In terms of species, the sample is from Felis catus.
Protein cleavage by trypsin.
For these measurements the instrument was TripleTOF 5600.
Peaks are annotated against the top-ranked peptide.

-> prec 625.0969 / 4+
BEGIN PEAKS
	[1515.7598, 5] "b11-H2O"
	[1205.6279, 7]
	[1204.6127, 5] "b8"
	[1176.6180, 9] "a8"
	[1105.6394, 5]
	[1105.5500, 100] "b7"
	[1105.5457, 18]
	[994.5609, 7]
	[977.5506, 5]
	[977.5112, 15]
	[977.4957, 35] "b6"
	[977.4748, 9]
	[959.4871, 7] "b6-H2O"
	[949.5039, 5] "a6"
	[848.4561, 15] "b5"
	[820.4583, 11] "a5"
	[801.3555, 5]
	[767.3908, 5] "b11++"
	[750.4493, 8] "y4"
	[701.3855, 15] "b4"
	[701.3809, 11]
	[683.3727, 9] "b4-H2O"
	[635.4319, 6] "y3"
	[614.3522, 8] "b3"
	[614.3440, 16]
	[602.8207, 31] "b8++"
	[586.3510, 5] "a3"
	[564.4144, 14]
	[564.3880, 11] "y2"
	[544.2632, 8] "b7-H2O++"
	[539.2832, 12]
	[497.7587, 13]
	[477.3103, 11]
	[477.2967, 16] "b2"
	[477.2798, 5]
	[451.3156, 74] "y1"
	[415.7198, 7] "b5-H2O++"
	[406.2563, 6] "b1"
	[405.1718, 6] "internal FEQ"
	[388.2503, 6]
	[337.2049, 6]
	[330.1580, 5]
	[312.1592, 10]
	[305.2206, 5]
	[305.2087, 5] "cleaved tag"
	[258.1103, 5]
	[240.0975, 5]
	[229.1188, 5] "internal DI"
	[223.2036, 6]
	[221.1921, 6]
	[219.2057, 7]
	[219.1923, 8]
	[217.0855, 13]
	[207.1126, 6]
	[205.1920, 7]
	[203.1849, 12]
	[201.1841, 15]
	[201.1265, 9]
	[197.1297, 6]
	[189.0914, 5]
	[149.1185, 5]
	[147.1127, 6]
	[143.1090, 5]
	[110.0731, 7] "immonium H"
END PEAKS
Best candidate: (itraq8)-TAHSFEQVLTDITDAIK(itraq8) [confident]
Chemical formula: C97[13C]14H181N27[15N]2O35 | Precursor mass error: -4.0 ppm | Share of listed intensity explained: 58% | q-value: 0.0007 | Protein: non-specific serine/threonine protein kinase (DCLK1, A0ABI7ZA25) | Position in protein: 209-225 | Species: Felis catus